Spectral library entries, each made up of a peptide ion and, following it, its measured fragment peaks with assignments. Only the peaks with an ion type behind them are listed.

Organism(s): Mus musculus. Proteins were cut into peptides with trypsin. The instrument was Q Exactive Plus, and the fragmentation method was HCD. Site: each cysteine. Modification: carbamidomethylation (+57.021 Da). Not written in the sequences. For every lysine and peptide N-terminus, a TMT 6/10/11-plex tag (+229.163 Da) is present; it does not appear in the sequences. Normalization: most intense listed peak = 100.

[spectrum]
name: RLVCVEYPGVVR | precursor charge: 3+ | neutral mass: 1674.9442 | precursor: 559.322
112.087 : 9% "imm(R-NH3)"
133.043 : 16% "imm(C(cam))"
136.076 : 78% "imm(Y)"
158.092 : 19% "y1-NH3"
175.119 : 64% "y1"
230.170 : 100% "cleaved tag"
254.150 : 12% "internal PGV"
264.169 : 14% "y5++"
379.731 : 11% "b4++"
430.277 : 14% "y4"
493.786 : 27% "b6++"
527.330 : 35% "y5"
575.318 : 10% "b7++"
581.397 : 10% "b3-NH3"
652.354 : 13% "b9++"
690.392 : 13% "y6"
741.430 : 10% "b4-NH3"
819.435 : 8% "y7"
Certainty: almost certain, 99%